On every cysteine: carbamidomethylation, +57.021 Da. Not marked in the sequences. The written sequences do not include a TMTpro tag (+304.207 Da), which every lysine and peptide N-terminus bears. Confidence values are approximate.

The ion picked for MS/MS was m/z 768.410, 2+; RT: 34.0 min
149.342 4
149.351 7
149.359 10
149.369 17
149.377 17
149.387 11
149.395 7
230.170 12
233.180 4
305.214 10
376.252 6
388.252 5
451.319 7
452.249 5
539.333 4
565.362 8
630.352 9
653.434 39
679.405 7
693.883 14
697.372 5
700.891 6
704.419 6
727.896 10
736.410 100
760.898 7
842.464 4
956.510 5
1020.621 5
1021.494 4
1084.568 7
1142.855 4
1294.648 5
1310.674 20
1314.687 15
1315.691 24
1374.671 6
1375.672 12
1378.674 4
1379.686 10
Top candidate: M[+15.9949]QNYNNK, 90%
PTMs: oxidation on M1
Molecular formula: C53[13C]14H108N14[15N]4O20S
Bond coverage: 6 of 6
Precursor neutral mass: 1534.805 Da
Annotated peaks:
m/z 305.214: cleaved tag
m/z 451.319: y1
m/z 452.249: b1
m/z 565.362: y2
m/z 630.352: b3-CH4SO
m/z 679.405: y3
m/z 736.410: precursor-CH4SO 2+
m/z 842.464: y4
m/z 956.510: y5
m/z 1021.494: b6-CH4SO
m/z 1084.568: y6

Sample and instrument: The sample is from Homo sapiens. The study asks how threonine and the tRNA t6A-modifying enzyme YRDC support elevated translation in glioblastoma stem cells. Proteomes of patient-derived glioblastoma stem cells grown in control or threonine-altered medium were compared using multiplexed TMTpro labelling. Proteins were proteolysed with trypsin. Spectra were acquired by HCD fragmentation; the instrument was Orbitrap Fusion Lumos.